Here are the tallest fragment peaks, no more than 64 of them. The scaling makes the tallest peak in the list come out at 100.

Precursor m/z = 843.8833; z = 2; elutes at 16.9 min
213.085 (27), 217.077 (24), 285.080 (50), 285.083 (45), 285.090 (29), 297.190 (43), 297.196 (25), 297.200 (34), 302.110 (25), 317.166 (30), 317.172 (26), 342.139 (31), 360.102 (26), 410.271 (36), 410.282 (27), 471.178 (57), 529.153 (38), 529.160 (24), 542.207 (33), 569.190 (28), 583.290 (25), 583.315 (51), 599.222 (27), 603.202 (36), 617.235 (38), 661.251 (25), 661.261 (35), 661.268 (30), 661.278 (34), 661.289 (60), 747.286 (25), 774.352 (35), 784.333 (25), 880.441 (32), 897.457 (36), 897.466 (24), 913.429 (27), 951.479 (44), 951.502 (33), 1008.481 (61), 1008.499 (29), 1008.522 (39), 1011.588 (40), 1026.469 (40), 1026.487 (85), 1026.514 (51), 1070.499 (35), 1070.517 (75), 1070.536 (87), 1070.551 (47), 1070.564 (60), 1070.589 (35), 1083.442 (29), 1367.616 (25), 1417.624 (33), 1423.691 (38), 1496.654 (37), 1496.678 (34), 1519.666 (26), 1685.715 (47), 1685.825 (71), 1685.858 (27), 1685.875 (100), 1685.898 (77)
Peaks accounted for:
y6: 661.268
y7 +I: 774.352
y10 +PAK: 1070.536
b2 +WD: 302.110
b9: 1026.487
b12 +PDE: 1367.616
b13 +E: 1496.654
b9-H2O: 1008.481
Best hit: WDEDAPAKIPDEEAT - very strong
Modified residues: none | Elemental formula: C73H107N17O29 | Bond coverage: 6 of 14 | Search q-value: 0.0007 | Protein match: Calnexin (CANX, P27824) | Precursor neutral mass: 1685.752 Da | Residues the ladder does not order: W1-D2, E3-A5, P6-K8, P10-E12, A14-T15

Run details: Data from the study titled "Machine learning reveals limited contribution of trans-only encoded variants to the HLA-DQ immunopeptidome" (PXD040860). Organism: Homo sapiens. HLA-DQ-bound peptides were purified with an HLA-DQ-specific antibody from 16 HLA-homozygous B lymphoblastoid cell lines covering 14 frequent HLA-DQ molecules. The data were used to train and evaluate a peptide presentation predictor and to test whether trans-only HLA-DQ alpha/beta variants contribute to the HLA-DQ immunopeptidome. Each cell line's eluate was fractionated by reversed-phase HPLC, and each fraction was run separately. Recorded for this sample: run type: fraction series; strain: IHW09031; material: HLA-homozygous B lymphoblastoid cells; medium: RPMI with 15% fetal bovine serum and sodium pyruvate; extract: HLA-DQ-bound peptides (SPVL3 antibody affinity eluate); fraction: RP-HPLC fraction 19. Undigested sample; no protease applied. Instrument: TripleTOF 5600.